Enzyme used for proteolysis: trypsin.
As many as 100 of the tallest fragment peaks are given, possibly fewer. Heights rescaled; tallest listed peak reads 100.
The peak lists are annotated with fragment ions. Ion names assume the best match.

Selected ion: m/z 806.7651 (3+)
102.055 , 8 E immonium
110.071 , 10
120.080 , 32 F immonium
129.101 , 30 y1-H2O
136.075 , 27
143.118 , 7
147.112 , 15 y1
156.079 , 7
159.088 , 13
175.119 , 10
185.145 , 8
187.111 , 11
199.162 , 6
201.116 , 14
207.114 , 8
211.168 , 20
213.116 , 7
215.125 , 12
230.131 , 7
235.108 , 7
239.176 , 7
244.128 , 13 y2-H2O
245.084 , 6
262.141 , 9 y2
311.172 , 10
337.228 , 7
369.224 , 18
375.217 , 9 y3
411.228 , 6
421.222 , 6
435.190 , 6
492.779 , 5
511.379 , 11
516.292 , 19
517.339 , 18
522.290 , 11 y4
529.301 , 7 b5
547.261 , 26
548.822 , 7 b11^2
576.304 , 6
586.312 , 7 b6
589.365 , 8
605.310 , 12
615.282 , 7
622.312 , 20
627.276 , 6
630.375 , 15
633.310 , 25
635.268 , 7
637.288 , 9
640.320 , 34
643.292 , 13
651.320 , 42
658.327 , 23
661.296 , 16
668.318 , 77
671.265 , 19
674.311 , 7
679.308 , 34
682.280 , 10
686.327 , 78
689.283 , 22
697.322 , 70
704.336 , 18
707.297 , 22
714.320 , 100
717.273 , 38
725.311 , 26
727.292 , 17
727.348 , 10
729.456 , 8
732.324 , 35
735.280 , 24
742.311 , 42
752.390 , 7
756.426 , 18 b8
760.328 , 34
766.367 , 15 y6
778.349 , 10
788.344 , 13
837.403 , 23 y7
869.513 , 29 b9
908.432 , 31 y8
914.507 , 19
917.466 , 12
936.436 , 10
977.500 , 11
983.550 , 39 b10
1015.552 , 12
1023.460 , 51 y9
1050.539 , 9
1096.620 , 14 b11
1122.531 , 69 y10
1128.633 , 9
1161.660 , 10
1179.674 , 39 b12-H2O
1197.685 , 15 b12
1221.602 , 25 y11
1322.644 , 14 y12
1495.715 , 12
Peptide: KTLGEGLGINLTVVDAADEFLDK, very strong
Mods: none
Molecular formula: C107H176N26O37
Precursor mass error: +1.9 ppm
Intensity explained: 28%
Bonds covered: 16 of 22
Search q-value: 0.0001